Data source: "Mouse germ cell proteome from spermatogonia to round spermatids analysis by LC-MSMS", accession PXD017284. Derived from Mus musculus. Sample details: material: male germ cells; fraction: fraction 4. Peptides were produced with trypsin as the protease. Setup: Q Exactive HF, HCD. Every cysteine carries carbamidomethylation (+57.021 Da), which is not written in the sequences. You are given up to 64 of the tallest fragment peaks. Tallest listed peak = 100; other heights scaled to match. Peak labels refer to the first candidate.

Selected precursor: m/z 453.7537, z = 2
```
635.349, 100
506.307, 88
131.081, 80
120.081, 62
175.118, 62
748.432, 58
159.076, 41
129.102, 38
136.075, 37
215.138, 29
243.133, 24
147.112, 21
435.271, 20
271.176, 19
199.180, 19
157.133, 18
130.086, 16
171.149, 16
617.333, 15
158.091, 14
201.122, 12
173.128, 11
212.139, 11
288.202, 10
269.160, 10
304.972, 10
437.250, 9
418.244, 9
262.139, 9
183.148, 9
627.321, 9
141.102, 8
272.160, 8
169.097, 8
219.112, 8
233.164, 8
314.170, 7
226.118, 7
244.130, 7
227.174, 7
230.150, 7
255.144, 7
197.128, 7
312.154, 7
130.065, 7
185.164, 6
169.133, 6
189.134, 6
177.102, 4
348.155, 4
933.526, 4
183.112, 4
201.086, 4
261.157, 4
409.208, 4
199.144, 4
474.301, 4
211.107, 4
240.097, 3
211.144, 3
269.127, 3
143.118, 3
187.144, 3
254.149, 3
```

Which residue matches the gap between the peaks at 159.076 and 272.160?
That is a gap of 113.084, so it matches leucine or isoleucine (L/I) (residue mass 113.084).

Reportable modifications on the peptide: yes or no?
Modifications to report: none.

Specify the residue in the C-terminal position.
That is arginine (R).

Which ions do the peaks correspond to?
immonium F 120.081, a2 131.081, y1-NH3 158.091, b2 159.076, y1 175.118, internal EA 201.086, internal LE-CO 215.138, internal AF 219.112, internal FL-CO 233.164, internal LE 243.133, b3-H2O 254.149, internal FL 261.157, y2-NH3 271.176, b3 272.160, y2 288.202, internal ALE 314.170, internal EAF 348.155, y3-NH3 418.244, y3 435.271, y4 506.307, y5-H2O 617.333, y5 635.349, y6 748.432

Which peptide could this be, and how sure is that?
* SALEAFLR [99%]